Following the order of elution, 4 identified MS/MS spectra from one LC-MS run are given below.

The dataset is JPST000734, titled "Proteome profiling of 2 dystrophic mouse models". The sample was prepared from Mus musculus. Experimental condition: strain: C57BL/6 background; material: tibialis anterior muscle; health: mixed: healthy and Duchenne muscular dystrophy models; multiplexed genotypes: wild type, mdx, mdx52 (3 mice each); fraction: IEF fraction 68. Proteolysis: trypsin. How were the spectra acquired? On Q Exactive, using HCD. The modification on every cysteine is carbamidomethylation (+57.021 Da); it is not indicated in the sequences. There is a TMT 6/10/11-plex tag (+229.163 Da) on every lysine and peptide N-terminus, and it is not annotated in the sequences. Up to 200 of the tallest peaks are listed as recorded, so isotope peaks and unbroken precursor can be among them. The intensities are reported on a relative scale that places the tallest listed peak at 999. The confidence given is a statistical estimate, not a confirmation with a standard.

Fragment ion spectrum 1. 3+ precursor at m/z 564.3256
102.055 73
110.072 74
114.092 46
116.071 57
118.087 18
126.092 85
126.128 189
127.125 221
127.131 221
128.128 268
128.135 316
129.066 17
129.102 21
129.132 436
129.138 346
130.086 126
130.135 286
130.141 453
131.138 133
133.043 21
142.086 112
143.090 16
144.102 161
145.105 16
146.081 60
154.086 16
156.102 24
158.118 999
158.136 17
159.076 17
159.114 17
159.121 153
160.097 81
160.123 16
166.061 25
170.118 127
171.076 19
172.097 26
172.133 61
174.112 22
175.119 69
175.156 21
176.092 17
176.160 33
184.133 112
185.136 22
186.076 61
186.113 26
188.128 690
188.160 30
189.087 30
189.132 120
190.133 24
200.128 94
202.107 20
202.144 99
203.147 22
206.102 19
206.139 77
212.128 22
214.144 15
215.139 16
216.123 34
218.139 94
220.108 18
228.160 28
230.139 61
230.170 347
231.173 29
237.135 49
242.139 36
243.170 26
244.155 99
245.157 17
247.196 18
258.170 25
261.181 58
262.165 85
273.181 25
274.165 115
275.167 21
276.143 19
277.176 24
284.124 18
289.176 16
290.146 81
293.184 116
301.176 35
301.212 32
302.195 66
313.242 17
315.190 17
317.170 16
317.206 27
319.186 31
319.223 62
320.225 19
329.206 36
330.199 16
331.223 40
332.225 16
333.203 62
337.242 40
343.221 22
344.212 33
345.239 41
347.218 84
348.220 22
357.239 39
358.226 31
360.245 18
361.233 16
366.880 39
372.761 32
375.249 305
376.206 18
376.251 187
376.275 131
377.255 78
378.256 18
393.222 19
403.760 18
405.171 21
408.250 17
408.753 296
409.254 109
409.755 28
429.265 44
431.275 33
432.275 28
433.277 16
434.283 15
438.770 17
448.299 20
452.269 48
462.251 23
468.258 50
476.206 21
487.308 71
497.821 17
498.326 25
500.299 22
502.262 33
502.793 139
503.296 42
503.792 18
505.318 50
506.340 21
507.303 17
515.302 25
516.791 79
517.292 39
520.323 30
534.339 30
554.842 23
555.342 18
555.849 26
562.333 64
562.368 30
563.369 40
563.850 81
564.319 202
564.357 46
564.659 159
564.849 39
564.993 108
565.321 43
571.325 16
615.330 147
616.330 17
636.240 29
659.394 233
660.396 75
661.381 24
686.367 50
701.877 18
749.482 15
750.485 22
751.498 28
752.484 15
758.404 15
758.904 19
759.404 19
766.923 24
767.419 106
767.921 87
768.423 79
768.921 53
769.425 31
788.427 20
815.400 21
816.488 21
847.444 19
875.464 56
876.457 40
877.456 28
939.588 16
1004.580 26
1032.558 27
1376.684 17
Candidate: NKDSEPGEK (confidence 99%)
Mass error: +2.6 ppm; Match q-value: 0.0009; Stretches of unproven order: K2-D3
Peak annotations:
y1 376.275
y2 505.318
y3 562.333
y4 659.394
y4(2+) 330.199
y5 788.427
y6 875.464
b1 344.212
b3 816.488
b3(2+) 408.753
b4(2+) 452.269
b5 1032.558
b5(2+) 516.791
y2-18 487.308
y2-18(2+) 244.155
a5 1004.580
precursor(3+) 564.319
E immonium 102.055
cleaved tag 230.170
tag reporter 126.128
tag reporter 127.125
tag reporter 127.131
tag reporter 128.128
tag reporter 128.135
tag reporter 129.132
tag reporter 129.138
tag reporter 130.135
tag reporter 130.141
tag reporter 131.138
cleaved tag+i 231.173
b3(2+)+i 409.254
b3(2+)+2i 409.755
b5(2+)+i 517.292
precursor(3+)+i 564.659
precursor(3+)+2i 564.993
y4+i 660.396

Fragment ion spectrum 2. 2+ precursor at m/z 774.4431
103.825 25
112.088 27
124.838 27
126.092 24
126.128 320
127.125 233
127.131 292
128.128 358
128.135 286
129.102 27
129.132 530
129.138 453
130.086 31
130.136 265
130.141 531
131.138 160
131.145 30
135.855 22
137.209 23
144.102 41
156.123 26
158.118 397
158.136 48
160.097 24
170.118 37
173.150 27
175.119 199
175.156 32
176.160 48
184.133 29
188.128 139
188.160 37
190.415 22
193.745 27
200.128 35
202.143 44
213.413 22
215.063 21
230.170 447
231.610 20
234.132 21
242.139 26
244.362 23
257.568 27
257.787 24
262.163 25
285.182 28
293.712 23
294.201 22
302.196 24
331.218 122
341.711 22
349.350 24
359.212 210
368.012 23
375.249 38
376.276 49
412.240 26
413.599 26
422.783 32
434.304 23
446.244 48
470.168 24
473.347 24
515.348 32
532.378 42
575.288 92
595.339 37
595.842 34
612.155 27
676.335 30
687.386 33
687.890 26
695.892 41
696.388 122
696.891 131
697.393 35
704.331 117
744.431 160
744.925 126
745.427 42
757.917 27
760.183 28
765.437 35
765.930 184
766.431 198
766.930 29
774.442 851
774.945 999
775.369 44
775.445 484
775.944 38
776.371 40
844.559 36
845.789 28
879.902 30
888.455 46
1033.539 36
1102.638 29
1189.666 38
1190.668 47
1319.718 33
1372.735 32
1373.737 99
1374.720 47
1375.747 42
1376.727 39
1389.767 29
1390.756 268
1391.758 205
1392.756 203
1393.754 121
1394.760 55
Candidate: ESEEALQKR (confidence 98%)
Mass error: -0.3 ppm; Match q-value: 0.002; Stretches of unproven order: A5-L6
Peak annotations:
y1 175.119
y2 532.378
y5 844.559
y5(2+) 422.783
y7 1102.638
y8 1189.666
y8(2+) 595.339
b1 359.212
b2 446.244
b3 575.288
b4 704.331
b6 888.455
b8(2+) 687.386
y2-17 515.348
a1 331.218
a4 676.335
precursor-18(2+) 765.437
precursor-17(2+) 765.930
precursor(2+) 774.442
R-17 immonium 112.088
cleaved tag 230.170
tag reporter 126.128
tag reporter 127.125
tag reporter 127.131
tag reporter 128.128
tag reporter 128.135
tag reporter 129.132
tag reporter 129.138
tag reporter 130.136
tag reporter 130.141
tag reporter 131.138
tag reporter 131.145
y8(2+)+i 595.842
b8(2+)+i 687.890
precursor-17(2+)+i 766.431
precursor-17(2+)+2i 766.930
precursor(2+)+i 774.945
precursor(2+)+2i 775.445
precursor(2+)+3i 775.944
y8+i 1190.668

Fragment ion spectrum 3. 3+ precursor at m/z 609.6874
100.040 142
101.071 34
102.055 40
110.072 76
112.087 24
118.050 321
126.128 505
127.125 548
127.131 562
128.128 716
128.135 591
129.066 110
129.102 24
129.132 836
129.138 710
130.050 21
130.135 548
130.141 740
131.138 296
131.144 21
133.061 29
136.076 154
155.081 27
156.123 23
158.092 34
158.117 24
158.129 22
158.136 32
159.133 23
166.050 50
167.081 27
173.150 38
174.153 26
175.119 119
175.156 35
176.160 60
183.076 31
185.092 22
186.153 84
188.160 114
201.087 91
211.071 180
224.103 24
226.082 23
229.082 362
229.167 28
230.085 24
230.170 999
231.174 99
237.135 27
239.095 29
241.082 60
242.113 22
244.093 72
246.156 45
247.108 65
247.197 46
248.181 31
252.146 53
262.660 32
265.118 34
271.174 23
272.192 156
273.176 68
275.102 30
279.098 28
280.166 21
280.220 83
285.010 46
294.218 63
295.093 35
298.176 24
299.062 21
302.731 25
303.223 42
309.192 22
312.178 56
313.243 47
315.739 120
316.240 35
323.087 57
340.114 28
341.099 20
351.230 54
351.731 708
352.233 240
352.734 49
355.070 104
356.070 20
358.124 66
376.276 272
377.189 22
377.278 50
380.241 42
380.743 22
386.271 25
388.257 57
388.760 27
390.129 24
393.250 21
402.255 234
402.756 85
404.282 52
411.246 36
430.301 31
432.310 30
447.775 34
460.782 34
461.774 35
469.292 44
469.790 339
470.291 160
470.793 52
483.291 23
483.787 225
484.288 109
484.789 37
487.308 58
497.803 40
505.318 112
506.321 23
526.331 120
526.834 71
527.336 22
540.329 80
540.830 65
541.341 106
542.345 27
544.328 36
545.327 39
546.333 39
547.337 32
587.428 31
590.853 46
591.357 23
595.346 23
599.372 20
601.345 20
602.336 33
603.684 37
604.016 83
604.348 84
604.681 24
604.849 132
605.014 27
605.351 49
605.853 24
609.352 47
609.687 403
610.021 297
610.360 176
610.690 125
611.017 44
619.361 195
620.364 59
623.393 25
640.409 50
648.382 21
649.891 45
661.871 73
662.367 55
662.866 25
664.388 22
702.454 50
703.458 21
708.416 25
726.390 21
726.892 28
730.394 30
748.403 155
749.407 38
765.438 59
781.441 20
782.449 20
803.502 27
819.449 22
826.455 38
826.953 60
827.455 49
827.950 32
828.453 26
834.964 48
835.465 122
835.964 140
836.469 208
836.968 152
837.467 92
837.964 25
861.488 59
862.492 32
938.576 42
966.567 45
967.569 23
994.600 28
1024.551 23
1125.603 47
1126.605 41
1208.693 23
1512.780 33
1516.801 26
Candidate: KDTYLENEK (confidence 99%)
Mass error: +0.5 ppm; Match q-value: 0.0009; Stretches of unproven order: none
Peak annotations:
y1 376.276
y2 505.318
y3 619.361
y4 748.403
y5 861.488
y6 1024.551
y7 1125.603
b1 587.428
b1(2+) 294.218
b2 702.454
b2(2+) 351.731
b3 803.502
b3(2+) 402.255
b4 966.567
b4(2+) 483.787
b5(2+) 540.329
b6 1208.693
b6(2+) 604.849
b7(2+) 661.871
b8(2+) 726.390
y2-18 487.308
y3-18 601.345
y3-17 602.336
y4-18 730.394
b3-18(2+) 393.250
a4 938.576
precursor-18(3+) 603.684
precursor-17(3+) 604.016
precursor(3+) 609.687
E immonium 102.055
Y immonium 136.076
cleaved tag 230.170
tag reporter 126.128
tag reporter 127.125
tag reporter 127.131
tag reporter 128.128
tag reporter 128.135
tag reporter 129.132
tag reporter 129.138
tag reporter 130.135
tag reporter 130.141
tag reporter 131.138
tag reporter 131.144
cleaved tag+i 231.174
b2(2+)+i 352.233
b2(2+)+2i 352.734
y1+i 377.278
b3(2+)+i 402.756
b4(2+)+i 484.288
b4(2+)+2i 484.789
y2+i 506.321
b5(2+)+i 540.830
precursor-17(3+)+i 604.348
precursor-17(3+)+2i 604.681
precursor-17(3+)+3i 605.014
b6(2+)+i 605.351
b6(2+)+2i 605.853
precursor(3+)+i 610.021
precursor(3+)+2i 610.360
precursor(3+)+3i 610.690
y3+i 620.364
b7(2+)+i 662.367
b7(2+)+2i 662.866
b2+i 703.458
b8(2+)+i 726.892
y4+i 749.407
y5+i 862.492
b4+i 967.569
y7+i 1126.605

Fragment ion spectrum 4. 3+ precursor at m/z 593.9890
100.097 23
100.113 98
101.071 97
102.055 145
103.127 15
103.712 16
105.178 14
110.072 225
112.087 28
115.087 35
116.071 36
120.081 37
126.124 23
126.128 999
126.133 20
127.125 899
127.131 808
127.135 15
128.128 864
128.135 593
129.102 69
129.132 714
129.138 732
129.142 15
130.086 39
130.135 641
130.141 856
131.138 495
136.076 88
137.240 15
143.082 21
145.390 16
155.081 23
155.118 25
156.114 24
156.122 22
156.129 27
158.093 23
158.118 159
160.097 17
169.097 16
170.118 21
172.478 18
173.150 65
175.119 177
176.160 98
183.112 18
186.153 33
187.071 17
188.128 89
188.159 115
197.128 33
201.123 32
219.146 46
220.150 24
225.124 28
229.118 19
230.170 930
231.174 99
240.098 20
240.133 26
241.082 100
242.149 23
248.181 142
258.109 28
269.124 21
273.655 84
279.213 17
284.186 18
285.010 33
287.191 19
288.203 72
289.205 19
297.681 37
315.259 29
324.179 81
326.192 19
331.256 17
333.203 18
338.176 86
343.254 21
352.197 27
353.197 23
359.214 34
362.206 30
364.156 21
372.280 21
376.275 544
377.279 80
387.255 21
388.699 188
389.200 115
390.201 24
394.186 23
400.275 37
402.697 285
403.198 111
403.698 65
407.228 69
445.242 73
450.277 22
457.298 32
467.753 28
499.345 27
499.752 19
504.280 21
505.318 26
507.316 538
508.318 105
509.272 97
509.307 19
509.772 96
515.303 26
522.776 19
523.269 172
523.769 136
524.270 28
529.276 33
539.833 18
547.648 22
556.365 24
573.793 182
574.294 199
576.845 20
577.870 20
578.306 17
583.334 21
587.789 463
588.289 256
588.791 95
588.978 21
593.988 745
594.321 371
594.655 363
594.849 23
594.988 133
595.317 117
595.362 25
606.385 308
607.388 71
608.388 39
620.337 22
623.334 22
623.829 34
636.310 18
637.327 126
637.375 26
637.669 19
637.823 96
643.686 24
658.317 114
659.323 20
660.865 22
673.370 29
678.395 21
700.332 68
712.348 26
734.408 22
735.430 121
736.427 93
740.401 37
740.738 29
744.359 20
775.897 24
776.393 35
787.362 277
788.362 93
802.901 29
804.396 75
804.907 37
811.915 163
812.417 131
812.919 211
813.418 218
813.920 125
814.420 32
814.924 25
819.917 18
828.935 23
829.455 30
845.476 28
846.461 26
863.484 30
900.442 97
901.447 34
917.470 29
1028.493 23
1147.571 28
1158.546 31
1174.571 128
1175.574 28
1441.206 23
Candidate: CREEIQEVMK (confidence 99%)
Mass error: +1.5 ppm; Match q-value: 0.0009; Stretches of unproven order: C1-R2
Peak annotations:
y1 376.275
y2 507.316
y3 606.385
y4 735.430
y5 863.484
b2(2+) 273.655
b3(2+) 338.176
b4(2+) 402.697
b5 917.470
b6(2+) 523.269
b7 1174.571
b7(2+) 587.789
b8(2+) 637.327
y4-18(2+) 359.214
y5-18 845.476
y5-17 846.461
b2-17 529.276
b3-17 658.317
b4-17 787.362
b4-17(2+) 394.186
b5-17 900.442
a1 362.206
precursor(3+) 593.988
internal-EV-28 201.123
internal-EV 229.118
internal-QE-18 240.098
internal-IQ 242.149
internal-QE 258.109
Q immonium 101.071
E immonium 102.055
R-17 immonium 112.087
cleaved tag 230.170
tag reporter 126.124
tag reporter 126.128
tag reporter 126.133
tag reporter 127.125
tag reporter 127.131
tag reporter 127.135
tag reporter 128.128
tag reporter 128.135
tag reporter 129.132
tag reporter 129.138
tag reporter 129.142
tag reporter 130.135
tag reporter 130.141
tag reporter 131.138
cleaved tag+i 231.174
y1+i 377.279
b4(2+)+i 403.198
b4(2+)+2i 403.698
y2+i 508.318
b6(2+)+i 523.769
b6(2+)+2i 524.270
b7(2+)+i 588.289
b7(2+)+2i 588.791
precursor(3+)+i 594.321
precursor(3+)+2i 594.655
precursor(3+)+3i 594.988
y3+i 607.388
y3+2i 608.388
b8(2+)+i 637.823
b3-17+i 659.323
y4+i 736.427
b4-17+i 788.362
b5-17+i 901.447
b7+i 1175.574